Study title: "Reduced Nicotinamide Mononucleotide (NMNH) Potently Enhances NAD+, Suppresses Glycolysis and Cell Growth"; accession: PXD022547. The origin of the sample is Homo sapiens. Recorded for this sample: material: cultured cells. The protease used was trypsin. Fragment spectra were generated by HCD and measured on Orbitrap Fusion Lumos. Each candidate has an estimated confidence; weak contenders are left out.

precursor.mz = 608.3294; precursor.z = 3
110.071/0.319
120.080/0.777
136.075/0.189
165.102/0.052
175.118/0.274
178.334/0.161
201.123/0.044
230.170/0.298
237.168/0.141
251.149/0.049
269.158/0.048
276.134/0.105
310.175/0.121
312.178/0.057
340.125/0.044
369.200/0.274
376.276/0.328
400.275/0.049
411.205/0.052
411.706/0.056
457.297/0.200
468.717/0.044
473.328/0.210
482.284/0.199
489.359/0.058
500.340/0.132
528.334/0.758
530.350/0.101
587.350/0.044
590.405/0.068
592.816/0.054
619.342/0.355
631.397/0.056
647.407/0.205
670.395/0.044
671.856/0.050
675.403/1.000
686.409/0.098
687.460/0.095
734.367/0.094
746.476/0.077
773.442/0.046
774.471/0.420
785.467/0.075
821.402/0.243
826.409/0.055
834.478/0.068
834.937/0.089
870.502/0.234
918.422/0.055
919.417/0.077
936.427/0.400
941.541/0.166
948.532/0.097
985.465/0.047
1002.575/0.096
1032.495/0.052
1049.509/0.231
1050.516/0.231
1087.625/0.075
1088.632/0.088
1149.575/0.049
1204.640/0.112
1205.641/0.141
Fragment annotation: 175.118 is y1 +R, 312.178 is y2 +H, 369.200 is y3 +G, 482.284 is y4 +L, 619.342 is y5 +H, 310.175 is y5++, 734.367 is y6 +D, 821.402 is y7 +S, 411.205 is y7++, 936.427 is y8 +D, 468.717 is y8++, 1049.509 is y9 +I, 400.275 is b2 +(tmt)-GL, 457.297 is b3 +G, 528.334 is b4 +A, 675.403 is b5 +F, 774.471 is b6 +V, 1002.575 is b8 +ID, 1204.640 is b10 +SD, 918.422 is y8-H2O, 1032.495 is y9-NH3, 500.340 is a4, 647.407 is a5, 746.476 is a6, 251.149 is int. HL, 276.134 is int. GAF, 340.125 is int. SDH, 110.071 is H immonium, 120.080 is F immonium, 230.170 is cleaved tag, 1050.516 is y9 13C, 1205.641 is b10 13C
Sequence: (tmt)-GLGAFVIDSDHLGHR (0.99)
Modified residues: a TMT 6/10/11-plex tag on the N-terminus
Formula: C78[13C]4H128N23[15N]O23
Explained intensity: 71%
Cleavages seen: 13 of 14
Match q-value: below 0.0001
Protein match: Bifunctional coenzyme A synthase (COASY, Q13057)
Taxon: Homo sapiens
Stretches of unproven order: G1-L2